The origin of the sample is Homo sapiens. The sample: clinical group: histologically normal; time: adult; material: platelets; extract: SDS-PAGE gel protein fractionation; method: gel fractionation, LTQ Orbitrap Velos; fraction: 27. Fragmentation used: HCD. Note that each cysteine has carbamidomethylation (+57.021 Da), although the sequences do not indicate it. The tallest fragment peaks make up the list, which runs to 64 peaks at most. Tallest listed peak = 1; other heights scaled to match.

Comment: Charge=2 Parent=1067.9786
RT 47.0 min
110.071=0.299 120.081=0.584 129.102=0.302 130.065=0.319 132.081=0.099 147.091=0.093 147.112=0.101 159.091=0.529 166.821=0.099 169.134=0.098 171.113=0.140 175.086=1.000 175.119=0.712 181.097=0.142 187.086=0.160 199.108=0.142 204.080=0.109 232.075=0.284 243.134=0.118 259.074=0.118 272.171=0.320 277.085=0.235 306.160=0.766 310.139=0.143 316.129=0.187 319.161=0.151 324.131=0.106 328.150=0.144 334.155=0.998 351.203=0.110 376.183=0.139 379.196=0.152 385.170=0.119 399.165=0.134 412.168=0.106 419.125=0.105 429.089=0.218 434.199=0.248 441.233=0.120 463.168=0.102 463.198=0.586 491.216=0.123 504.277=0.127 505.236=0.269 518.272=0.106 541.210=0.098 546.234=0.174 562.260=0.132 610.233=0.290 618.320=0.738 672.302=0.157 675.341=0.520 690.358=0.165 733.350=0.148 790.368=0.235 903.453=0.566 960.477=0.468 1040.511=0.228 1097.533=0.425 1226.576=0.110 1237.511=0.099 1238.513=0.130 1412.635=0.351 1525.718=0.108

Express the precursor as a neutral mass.
Subtract 1.00728 from the m/z and multiply the result by 2: 2133.943 Da.

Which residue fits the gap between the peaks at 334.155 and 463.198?
The difference is 129.043, which corresponds to glutamate (E), residue mass 129.043.

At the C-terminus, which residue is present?
Glycine, written G.

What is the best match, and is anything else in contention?
FWEM(ox)IGEEHGIDLAGSDRG (confidence 99%)

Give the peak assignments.
434.20 y(4), 491.22 y(5), 562.26 y(6), 675.34 y(7), 790.37 y(8), 903.45 y(9), 960.48 y(10), 1097.53 y(11), 1226.58 y(12), 1412.64 y(14), 1525.72 y(15), 334.16 b(2), 463.20 b(3), 610.23 b(4), 546.23 b(4)-64, 306.16 a(2), 171.11 internal IG, 259.07 internal EM(ox)-18, 277.09 internal EM(ox), 316.13 internal WE, 324.13 internal EHG, 463.17 internal WEM(ox), 110.07 imm. H, 120.08 imm. F, 159.09 imm. W

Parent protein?
Tubulin beta-1 chain (TUBB1, Q9H4B7), residues 20 to 38.

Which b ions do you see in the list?
b2, b3 and b4.

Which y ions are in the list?
y4, y5, y6, y7, y8, y9, y10, y11, y12, y14 and y15.

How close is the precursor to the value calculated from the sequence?
The mass error is 0.0 ppm, as the calculated m/z is 1067.9786.